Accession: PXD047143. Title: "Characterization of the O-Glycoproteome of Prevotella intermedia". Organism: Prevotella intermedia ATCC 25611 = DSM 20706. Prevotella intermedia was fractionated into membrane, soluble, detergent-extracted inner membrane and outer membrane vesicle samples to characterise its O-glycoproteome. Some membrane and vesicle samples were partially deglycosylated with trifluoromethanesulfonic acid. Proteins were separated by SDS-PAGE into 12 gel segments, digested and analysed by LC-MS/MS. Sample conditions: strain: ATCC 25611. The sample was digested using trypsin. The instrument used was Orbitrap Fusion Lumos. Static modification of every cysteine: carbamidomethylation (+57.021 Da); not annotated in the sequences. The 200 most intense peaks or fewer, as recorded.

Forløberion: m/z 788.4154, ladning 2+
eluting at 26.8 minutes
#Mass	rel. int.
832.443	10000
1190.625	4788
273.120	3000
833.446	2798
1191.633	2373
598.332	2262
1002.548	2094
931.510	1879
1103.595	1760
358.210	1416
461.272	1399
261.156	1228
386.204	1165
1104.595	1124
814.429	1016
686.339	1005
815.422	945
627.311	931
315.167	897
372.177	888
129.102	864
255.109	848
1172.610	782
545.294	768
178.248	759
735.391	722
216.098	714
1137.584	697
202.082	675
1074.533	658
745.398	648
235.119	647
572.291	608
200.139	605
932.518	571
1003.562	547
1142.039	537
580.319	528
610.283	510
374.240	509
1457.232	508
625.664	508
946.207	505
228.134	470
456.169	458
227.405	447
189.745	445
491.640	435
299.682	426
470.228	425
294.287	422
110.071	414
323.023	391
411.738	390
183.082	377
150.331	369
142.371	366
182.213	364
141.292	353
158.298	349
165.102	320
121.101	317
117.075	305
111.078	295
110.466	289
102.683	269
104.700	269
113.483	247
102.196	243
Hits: {"ASNLSTAVPHHSLNK": "very high, 99%"}
Modified residues: none
Chemical formula: C67H110N22O22
Calculated monoisotopic mass: 1574.8165 Da
Residues whose order the peaks leave open: A1-N3, N14-K15
Identified fragments: 110.07 [imm. H], 129.10 [y1-18], 200.14 [internal-NL-28], 202.08 [internal-SN], 228.13 [internal-NL], 235.12 [internal-PH], 255.11 [b3-18], 261.16 [y2], 273.12 [b3], 315.17 [internal-SNL], 358.21 [a4], 372.18 [internal-PHH], 374.24 [y3], 386.20 [b4], 461.27 [y4], 572.29 [internal-PHHSL], 580.32 [y5-18], 598.33 [y5], 627.31 [b7-18], 686.34 [internal-PHHSLN], 735.39 [y6], 814.43 [y7-18], 815.42 [y7-17], 832.44 [y7], 833.45 [y7+i], 931.51 [y8], 932.52 [y8+i], 1002.55 [y9], 1103.60 [y10], 1104.60 [y10+i], 1172.61 [y11-18], 1190.63 [y11], 1191.63 [y11+i]